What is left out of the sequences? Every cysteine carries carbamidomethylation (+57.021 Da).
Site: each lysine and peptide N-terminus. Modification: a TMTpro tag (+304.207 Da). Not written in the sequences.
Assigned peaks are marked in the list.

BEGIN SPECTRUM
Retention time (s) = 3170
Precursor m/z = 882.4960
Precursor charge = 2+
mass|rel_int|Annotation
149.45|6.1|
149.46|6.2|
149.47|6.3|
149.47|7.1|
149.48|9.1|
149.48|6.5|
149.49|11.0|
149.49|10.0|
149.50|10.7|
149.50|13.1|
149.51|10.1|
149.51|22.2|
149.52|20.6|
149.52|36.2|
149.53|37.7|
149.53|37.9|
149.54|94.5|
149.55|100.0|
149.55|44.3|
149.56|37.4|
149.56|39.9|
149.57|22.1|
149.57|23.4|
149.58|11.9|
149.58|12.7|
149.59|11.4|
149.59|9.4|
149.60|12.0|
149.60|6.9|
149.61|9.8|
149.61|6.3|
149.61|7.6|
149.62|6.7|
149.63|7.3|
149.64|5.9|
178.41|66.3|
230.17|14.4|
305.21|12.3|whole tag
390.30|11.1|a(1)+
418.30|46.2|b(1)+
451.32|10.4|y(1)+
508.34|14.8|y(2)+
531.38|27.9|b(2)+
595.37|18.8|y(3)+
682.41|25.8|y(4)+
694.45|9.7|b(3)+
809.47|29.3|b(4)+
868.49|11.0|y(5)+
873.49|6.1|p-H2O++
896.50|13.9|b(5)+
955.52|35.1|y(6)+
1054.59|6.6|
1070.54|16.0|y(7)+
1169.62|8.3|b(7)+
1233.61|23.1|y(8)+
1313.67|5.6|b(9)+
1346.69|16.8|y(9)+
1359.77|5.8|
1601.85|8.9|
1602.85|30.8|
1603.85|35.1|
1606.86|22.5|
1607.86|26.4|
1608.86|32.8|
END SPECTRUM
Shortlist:
#1 LIYDSWSSGK [very strong, 99%]
Chemical formula: C69[13C]14H128N14[15N]4O23
Monoisotopic mass: 1762.9751 Da
Protein match: Ketimine reductase mu-crystallin (CRYM, Q14894)
Position in protein: 305-314
Taxon: Homo sapiens
Measured neutral mass: 1762.977 Da

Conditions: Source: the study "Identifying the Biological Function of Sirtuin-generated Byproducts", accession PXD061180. Organism(s): Homo sapiens. The proteins had been digested by trypsin. For these measurements the instrument was Orbitrap Fusion Lumos and fragmentation was done by HCD.